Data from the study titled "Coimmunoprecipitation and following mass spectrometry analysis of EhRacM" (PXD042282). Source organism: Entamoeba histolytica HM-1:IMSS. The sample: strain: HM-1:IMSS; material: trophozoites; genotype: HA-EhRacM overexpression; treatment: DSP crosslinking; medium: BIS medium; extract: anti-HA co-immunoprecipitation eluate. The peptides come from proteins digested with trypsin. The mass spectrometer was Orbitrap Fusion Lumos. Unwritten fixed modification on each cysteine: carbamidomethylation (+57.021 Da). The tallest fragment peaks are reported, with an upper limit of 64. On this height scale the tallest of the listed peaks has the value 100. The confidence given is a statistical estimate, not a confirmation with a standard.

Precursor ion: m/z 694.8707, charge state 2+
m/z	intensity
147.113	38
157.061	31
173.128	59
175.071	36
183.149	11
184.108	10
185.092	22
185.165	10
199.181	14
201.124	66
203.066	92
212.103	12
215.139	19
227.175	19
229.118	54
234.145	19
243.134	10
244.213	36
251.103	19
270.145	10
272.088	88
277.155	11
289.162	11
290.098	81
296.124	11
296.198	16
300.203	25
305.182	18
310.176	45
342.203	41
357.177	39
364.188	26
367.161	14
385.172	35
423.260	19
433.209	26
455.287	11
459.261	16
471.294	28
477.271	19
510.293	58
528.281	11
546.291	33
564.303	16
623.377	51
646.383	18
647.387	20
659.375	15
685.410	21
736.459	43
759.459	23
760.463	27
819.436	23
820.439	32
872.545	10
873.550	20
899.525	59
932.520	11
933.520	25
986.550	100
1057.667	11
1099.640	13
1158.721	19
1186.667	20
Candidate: SDSLSYIISLYK
Estimated confidence: very strong, 99%
Modifications: none
Precursor error: +2.4 ppm
Intensity explained: 55%
Cleavages seen: 10 of 11
Protein: Uncharacterized protein (EHI_098390, C4LXC1)
Protein positions: 216-227
Organism: Entamoeba histolytica
Stretches of unproven order: S1-D2
Marked peaks: 147.113 (y1), 173.128 (internal-SL-CO), 175.071 (a2), 199.181 (internal-II-CO), 201.124 (internal-SL), 203.066 (b2), 227.175 (internal-II), 251.103 (internal-SY), 272.088 (b3-H2O), 277.155 (internal-YI), 290.098 (b3), 310.176 (y2), 364.188 (internal-LSY), 385.172 (b4-H2O), 423.260 (y3), 477.271 (internal-LSYI), 510.293 (y4), 623.377 (y5), 736.459 (y6), 899.525 (y7), 986.550 (y8), 1099.640 (y9), 1186.667 (y10)
Probable second peptide in the scan: DILLLGGSFPQVK (2+), giving 229.118 (b2), 342.203 (b3), 455.287 (b4), 471.294 (y4), 819.436 (y8), 932.520 (y9)